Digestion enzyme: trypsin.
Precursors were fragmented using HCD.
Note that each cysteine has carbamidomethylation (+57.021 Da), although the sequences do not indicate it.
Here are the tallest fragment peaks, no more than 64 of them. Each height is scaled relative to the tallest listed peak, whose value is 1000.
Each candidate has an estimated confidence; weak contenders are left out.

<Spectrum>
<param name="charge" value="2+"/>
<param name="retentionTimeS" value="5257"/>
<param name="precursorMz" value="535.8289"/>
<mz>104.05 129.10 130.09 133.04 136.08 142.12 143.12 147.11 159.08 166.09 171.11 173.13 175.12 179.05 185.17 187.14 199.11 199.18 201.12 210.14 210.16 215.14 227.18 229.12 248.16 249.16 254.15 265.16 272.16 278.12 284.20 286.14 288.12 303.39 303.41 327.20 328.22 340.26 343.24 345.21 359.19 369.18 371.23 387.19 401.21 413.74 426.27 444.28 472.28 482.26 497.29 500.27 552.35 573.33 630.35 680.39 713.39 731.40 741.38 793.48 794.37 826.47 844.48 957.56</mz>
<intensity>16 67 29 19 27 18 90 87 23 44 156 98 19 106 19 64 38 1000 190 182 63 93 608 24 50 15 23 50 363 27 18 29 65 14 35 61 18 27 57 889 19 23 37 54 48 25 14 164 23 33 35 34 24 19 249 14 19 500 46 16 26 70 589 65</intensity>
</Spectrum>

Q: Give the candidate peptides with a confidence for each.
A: LLLTGEVPTK
Est. probability: 99%

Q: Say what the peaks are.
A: 129.10 -> y1-H2O; 130.09 -> y1-NH3; 147.11 -> y1; 159.08 -> internal TG; 171.11 -> internal PT-CO; 187.14 -> internal LT-CO; 199.11 -> internal PT; 199.18 -> a2; 201.12 -> internal EV-CO; 215.14 -> internal LT; 227.18 -> b2; 229.12 -> internal EV; 248.16 -> y2; 254.15 -> internal LTG-H2O; 272.16 -> internal LTG; 286.14 -> internal GEV; 288.12 -> internal TGE; 327.20 -> y3-H2O; 328.22 -> internal LLT; 340.26 -> b3; 345.21 -> y3; 387.19 -> internal TGEV; 401.21 -> internal LTGE; 413.74 -> y8-H2O 2+; 426.27 -> y4-H2O; 444.28 -> y4; 573.33 -> y5; 630.35 -> y6; 713.39 -> y7-H2O; 731.40 -> y7; 826.47 -> y8-H2O; 844.48 -> y8; 957.56 -> y9

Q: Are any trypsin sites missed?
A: No missed cleavages.

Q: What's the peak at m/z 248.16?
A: The peak at m/z 248.16 is assigned to y2, which represents the last 2 residues (TK), charge 1+.

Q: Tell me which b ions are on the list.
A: b2 and b3.

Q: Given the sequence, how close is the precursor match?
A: With a calculated m/z of 535.8264, the error comes to +4.6 ppm.